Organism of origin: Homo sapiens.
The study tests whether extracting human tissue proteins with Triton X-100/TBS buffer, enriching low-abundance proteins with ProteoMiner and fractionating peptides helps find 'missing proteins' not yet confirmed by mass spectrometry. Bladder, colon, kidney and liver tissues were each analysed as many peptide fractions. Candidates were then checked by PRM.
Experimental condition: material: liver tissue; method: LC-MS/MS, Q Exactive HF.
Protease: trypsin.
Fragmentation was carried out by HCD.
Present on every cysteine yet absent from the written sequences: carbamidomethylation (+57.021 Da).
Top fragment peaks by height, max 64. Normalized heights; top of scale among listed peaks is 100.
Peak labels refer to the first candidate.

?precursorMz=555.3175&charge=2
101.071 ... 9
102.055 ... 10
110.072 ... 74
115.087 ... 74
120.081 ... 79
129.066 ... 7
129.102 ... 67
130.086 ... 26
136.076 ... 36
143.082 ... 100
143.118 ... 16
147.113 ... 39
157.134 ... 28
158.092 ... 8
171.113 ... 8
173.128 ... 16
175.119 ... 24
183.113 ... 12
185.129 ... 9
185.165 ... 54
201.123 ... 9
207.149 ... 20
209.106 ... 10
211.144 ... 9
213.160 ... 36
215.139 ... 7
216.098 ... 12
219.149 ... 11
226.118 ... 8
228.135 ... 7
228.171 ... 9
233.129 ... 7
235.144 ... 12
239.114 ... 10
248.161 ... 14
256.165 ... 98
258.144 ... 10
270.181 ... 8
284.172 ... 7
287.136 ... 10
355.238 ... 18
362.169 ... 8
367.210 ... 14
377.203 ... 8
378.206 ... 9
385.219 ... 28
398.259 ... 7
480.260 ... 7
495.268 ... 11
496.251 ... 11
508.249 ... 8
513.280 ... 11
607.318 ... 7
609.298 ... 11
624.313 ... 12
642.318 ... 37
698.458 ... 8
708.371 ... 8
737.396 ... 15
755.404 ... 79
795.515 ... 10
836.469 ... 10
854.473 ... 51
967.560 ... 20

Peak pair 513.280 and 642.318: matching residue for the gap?
The two peaks differ by 129.038; this matches glutamate (E), residue mass 129.043.

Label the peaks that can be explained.
147.11: y(1), 248.16: y(2), 385.22: y(3), 513.28: y(4), 642.32: y(5), 755.40: y(6), 378.21: y(6)^2+, 854.47: y(7), 967.56: y(8), 143.08: b(1), 256.17: b(2), 355.24: b(3), 129.10: y(1)-H2O, 130.09: y(1)-NH3, 367.21: y(3)-H2O, 495.27: y(4)-H2O, 496.25: y(4)-NH3, 624.31: y(5)-H2O, 737.40: y(6)-H2O, 836.47: y(7)-H2O, 115.09: a(1), 228.17: a(2), 185.17: internal LV-CO, 213.16: internal LV, 239.11: internal HT, 508.25: internal LEQH, 101.07: imm(Q), 102.06: imm(E), 110.07: imm(H)

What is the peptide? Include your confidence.
(carb)-VLVLEQHTK (99%)

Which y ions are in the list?
y1, y2, y3, y4, y5, y6, y7 and y8.

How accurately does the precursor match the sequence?
Against the calculated m/z of 555.3193, the error is -3.3 ppm.

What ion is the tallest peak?
You are looking at b(1) at m/z 143.082, which corresponds to the first residue (V), charge 1+.

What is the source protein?
All-trans-retinol 13,14-reductase (RETSAT, Q6NUM9), residues 93 to 101.